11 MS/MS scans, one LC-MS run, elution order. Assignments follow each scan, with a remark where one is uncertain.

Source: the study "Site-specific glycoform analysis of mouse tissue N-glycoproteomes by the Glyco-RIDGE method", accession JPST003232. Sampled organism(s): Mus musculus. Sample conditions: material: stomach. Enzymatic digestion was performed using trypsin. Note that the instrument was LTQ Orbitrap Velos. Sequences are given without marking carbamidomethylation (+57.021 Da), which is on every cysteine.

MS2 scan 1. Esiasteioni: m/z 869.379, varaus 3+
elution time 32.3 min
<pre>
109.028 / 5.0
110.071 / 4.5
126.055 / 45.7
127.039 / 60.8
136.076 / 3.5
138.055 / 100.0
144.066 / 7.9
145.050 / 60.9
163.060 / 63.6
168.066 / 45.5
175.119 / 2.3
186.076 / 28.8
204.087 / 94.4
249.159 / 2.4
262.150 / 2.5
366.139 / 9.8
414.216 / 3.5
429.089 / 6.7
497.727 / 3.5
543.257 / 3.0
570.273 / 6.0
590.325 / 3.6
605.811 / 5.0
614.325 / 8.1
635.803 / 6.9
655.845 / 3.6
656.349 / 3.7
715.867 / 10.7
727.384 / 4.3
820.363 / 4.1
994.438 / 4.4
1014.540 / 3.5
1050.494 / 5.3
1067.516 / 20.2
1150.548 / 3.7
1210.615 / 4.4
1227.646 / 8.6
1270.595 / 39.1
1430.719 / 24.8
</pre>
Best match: VN[Glycan:HexNAc2Hex6]SSLHSQISR, 0.90
Ions assigned: 175.119 y1, 262.150 y2, 590.325 y5, 727.384 y6, 1014.540 y9, 138.055 HexNAc fragment oxonium, 144.066 HexNAc fragment oxonium, 168.066 HexNAc-2H2O oxonium, 186.076 HexNAc-H2O oxonium, 204.087 HexNAc oxonium, 366.139 HexHexNAc oxonium, 614.325 Y0(2+), 715.867 Y1(2+), 1227.646 Y0, 1430.719 Y1, 110.071 imm H

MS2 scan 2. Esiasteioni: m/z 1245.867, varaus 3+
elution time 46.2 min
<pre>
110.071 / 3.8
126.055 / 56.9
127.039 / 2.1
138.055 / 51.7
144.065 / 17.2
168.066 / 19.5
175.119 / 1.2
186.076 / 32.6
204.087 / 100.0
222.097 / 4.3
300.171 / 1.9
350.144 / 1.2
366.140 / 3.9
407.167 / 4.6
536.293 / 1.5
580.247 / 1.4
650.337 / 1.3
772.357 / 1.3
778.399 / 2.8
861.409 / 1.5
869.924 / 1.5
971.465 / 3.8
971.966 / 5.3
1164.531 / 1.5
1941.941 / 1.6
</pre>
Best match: LWVHNGAPVNASASCR carrying about 1997 Da of N-glycan of unsettled composition, 0.90
Ions assigned: 175.119 y1, 580.247 y5, 300.171 b2, 536.293 b4, 650.337 b5, 778.399 b7, 138.055 HexNAc fragment oxonium, 144.065 HexNAc fragment oxonium, 168.066 HexNAc-2H2O oxonium, 186.076 HexNAc-H2O oxonium, 204.087 HexNAc oxonium, 366.140 HexHexNAc oxonium, 869.924 Y0(2+), 971.465 Y1(2+), 1941.941 Y1, 110.071 imm H, 971.966 Y1(2+) M+1

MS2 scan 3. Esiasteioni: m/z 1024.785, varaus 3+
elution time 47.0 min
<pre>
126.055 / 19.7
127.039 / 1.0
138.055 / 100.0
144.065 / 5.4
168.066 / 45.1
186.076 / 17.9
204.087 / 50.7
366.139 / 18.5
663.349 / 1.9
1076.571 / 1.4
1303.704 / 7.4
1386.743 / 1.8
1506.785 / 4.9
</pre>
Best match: NITAQICIDKK carrying about 1769 Da of N-glycan of unsettled composition, 0.90
Ions assigned: 663.349 y5, 1076.571 y9, 138.055 HexNAc fragment oxonium, 144.065 HexNAc fragment oxonium, 168.066 HexNAc-2H2O oxonium, 186.076 HexNAc-H2O oxonium, 204.087 HexNAc oxonium, 366.139 HexHexNAc oxonium, 1303.704 Y0, 1506.785 Y1

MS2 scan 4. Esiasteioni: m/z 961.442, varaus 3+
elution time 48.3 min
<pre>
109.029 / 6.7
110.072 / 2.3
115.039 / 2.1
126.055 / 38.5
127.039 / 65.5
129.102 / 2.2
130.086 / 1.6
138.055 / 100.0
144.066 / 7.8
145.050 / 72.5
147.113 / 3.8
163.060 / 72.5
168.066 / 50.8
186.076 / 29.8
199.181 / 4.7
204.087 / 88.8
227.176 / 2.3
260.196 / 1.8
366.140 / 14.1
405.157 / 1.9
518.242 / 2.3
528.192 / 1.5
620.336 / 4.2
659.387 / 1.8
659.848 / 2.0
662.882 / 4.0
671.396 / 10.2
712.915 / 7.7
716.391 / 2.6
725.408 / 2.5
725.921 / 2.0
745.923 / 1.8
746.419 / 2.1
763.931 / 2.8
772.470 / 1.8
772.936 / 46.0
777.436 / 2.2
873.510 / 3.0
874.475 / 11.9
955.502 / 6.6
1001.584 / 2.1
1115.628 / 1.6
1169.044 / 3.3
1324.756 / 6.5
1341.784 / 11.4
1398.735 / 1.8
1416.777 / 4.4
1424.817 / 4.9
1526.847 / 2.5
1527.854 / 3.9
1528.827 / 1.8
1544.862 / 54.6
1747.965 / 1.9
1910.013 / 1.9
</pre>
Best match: LLN[Glycan:HexNAc2Hex7]QTLRENLK, 0.90
Ions assigned: 147.113 y1, 260.196 y2, 659.387 y5, 772.470 y6, 873.510 y7, 1001.584 y8, 1115.628 y9, 227.176 b2, 129.102 y1-H2O, 130.086 y1-NH3, 199.181 a2, 138.055 HexNAc fragment oxonium, 144.066 HexNAc fragment oxonium, 168.066 HexNAc-2H2O oxonium, 186.076 HexNAc-H2O oxonium, 204.087 HexNAc oxonium, 366.140 HexHexNAc oxonium, 528.192 Hex2HexNAc oxonium, 671.396 Y0(2+), 772.936 Y1(2+), 874.475 Y2(2+), 955.502 Y3(2+), 1341.784 Y0, 1544.862 Y1, 1747.965 Y2, 1910.013 Y3

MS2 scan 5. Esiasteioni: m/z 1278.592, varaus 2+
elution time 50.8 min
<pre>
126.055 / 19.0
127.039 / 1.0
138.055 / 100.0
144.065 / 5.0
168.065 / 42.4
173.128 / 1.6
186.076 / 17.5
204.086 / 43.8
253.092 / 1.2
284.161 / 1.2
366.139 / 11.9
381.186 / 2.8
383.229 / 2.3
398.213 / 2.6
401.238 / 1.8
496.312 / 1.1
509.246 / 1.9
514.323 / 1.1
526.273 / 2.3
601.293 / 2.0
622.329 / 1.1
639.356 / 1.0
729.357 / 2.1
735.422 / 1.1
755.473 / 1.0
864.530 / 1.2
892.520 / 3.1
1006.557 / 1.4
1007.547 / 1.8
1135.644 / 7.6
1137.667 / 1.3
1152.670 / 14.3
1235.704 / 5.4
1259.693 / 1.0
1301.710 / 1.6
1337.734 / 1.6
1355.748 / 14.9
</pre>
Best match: SITVLLGAHNK with an N-glycan of about 1404 Da, composition not settled, 0.90
Ions assigned: 398.213 y3, 526.273 y5, 639.356 y6, 401.238 b4, 514.323 b5, 755.473 b8, 892.520 b9, 1006.557 b10, 381.186 y3-NH3, 509.246 y5-NH3, 622.329 y6-NH3, 735.422 y7-NH3, 284.161 b3-H2O, 383.229 b4-H2O, 496.312 b5-H2O, 173.128 a2, 864.530 a9, 138.055 HexNAc fragment oxonium, 144.065 HexNAc fragment oxonium, 168.065 HexNAc-2H2O oxonium, 186.076 HexNAc-H2O oxonium, 204.086 HexNAc oxonium, 366.139 HexHexNAc oxonium, 1152.670 Y0, 1355.748 Y1

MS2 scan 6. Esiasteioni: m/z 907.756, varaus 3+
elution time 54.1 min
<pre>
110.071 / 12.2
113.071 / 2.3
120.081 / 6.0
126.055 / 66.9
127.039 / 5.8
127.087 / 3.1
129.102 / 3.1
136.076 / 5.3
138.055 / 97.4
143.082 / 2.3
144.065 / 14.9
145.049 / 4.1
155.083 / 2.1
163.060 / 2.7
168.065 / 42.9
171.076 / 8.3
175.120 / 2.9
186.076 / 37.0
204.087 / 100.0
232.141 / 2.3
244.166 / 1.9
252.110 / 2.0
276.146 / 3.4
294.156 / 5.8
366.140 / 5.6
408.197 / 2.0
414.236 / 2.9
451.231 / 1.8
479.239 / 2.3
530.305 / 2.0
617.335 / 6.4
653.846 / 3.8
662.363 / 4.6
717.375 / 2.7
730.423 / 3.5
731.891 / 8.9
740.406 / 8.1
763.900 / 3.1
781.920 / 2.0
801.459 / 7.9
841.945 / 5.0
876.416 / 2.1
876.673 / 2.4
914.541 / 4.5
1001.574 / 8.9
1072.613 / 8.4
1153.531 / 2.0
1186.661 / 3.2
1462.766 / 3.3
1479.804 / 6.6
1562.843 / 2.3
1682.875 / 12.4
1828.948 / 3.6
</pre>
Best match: GVHN[Glycan:HexNAc3Hex3Fuc1]ASLALSANIGR, 0.90
Ions assigned: 175.120 y1, 232.141 y2, 530.305 y5, 617.335 y6, 730.423 y7, 801.459 y8, 914.541 y9, 1001.574 y10, 1072.613 y11, 1186.661 y12, 662.363 y13(2+), 294.156 b3, 408.197 b4, 479.239 b5, 653.846 y13-NH3(2+), 276.146 b3-H2O, 129.102 a2, 138.055 HexNAc fragment oxonium, 144.065 HexNAc fragment oxonium, 168.065 HexNAc-2H2O oxonium, 186.076 HexNAc-H2O oxonium, 204.087 HexNAc oxonium, 366.140 HexHexNAc oxonium, 740.406 Y0(2+), 841.945 Y1(2+), 1479.804 Y0, 1682.875 Y1, 1828.948 Y1+Fuc, 252.110 int. HN, 110.071 imm H

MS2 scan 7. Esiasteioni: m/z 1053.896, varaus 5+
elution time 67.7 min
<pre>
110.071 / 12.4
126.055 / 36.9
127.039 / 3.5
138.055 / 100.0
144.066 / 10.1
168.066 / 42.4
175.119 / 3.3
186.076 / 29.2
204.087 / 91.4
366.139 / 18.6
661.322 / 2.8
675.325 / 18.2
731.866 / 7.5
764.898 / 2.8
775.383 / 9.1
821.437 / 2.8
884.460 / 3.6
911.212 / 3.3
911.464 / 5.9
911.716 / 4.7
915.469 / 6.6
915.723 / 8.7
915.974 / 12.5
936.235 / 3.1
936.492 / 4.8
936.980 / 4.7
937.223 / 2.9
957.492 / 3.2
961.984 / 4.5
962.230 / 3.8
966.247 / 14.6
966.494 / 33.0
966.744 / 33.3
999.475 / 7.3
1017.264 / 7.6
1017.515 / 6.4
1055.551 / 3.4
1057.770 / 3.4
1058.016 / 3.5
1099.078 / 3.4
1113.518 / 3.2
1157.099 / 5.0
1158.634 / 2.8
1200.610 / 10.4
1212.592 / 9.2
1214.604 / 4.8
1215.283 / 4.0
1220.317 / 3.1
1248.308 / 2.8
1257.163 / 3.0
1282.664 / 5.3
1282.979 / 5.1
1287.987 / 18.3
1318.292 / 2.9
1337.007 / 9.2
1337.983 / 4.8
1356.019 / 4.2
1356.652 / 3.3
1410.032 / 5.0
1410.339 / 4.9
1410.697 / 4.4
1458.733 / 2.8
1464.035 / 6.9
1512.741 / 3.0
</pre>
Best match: IRDQELEDNVHISPN[Glycan:HexNAc4Hex4Fuc1]GSIITIVGTRPSNHGAYR, 0.90
Ions assigned: 175.119 y1, 764.898 y14(2+), 821.437 y15(2+), 1055.551 y20(2+), 1099.078 y21(2+), 999.475 b8, 1113.518 b9, 1212.592 b10, 675.325 b11(2+), 731.866 b12(2+), 775.383 b13(2+), 138.055 HexNAc fragment oxonium, 144.066 HexNAc fragment oxonium, 168.066 HexNAc-2H2O oxonium, 186.076 HexNAc-H2O oxonium, 204.087 HexNAc oxonium, 366.139 HexHexNAc oxonium, 915.469 Y0(4+), 966.247 Y1(4+), 1287.987 Y1(3+), 110.071 imm H, 915.723 Y0(4+) M+1, 915.974 Y0(4+) M+2, 966.494 Y1(4+) M+1, 966.744 Y1(4+) M+2

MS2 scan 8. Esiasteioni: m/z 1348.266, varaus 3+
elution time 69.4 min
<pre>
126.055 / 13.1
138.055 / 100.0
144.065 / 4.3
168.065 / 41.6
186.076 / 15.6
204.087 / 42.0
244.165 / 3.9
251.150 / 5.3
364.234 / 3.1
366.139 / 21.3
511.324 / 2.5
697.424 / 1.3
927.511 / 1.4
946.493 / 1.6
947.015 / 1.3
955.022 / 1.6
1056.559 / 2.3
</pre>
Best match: unassigned

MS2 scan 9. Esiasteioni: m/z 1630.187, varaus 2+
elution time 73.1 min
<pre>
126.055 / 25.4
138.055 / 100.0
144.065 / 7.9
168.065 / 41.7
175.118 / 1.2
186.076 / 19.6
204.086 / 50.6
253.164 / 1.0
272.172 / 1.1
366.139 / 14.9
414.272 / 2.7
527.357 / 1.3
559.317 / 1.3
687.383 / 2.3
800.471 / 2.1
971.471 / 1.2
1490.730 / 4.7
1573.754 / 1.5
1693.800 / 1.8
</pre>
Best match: NSTLCDLCIGPLK, glycosylated (about 1769 Da of glycan, composition uncertain), 0.90
Ions assigned: 414.272 y4, 527.357 y5, 687.383 y6, 800.471 y7, 138.055 HexNAc fragment oxonium, 144.065 HexNAc fragment oxonium, 168.065 HexNAc-2H2O oxonium, 186.076 HexNAc-H2O oxonium, 204.086 HexNAc oxonium, 366.139 HexHexNAc oxonium, 1490.730 Y0, 1693.800 Y1

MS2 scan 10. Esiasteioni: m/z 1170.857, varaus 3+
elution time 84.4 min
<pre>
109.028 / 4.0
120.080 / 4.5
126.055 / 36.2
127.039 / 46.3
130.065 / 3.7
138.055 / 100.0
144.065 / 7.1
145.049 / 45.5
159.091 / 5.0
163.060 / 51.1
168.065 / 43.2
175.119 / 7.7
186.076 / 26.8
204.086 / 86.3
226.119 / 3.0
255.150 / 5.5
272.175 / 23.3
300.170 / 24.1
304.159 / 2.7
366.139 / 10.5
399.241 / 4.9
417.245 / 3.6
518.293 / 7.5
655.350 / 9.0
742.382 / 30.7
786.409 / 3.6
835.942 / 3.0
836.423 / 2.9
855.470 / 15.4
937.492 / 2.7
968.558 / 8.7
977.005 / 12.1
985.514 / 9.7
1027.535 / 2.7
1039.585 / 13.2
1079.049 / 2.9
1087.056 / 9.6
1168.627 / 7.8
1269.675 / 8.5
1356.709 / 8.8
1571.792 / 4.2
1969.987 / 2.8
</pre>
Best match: WLVTN[Glycan:HexNAc2Hex7]STEALISHTLER, 0.90
Ions assigned: 175.119 y1, 304.159 y2, 417.245 y3, 518.293 y4, 655.350 y5, 742.382 y6, 855.470 y7, 968.558 y8, 1039.585 y9, 1168.627 y10, 1269.675 y11, 1356.709 y12, 1571.792 y14, 786.409 y14(2+), 835.942 y15(2+), 300.170 b2, 399.241 b3, 272.175 a2, 138.055 HexNAc fragment oxonium, 144.065 HexNAc fragment oxonium, 168.065 HexNAc-2H2O oxonium, 186.076 HexNAc-H2O oxonium, 204.086 HexNAc oxonium, 366.139 HexHexNAc oxonium, 985.514 Y0(2+), 1087.056 Y1(2+), 159.091 imm W

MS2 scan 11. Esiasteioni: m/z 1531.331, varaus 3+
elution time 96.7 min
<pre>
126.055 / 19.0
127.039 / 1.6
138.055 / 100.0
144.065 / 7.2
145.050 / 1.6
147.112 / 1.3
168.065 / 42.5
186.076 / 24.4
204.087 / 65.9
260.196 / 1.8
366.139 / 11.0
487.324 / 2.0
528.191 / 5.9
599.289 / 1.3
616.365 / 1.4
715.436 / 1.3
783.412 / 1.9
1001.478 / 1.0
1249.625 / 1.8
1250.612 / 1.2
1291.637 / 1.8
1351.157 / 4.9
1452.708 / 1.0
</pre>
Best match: NRAQEALSMGNATFYEVENILK carrying about 2093 Da of N-glycan of unsettled composition, taking the precursor as the M+1 isotope peak, 0.90
Ions assigned: 147.112 y1, 260.196 y2, 487.324 y4, 616.365 y5, 715.436 y6, 599.289 b5, 783.412 b7, 1001.478 b9, 138.055 HexNAc fragment oxonium, 144.065 HexNAc fragment oxonium, 168.065 HexNAc-2H2O oxonium, 186.076 HexNAc-H2O oxonium, 204.087 HexNAc oxonium, 366.139 HexHexNAc oxonium, 528.191 Hex2HexNAc oxonium, 1249.625 Y0(2+), 1351.157 Y1(2+), 1452.708 Y2(2+)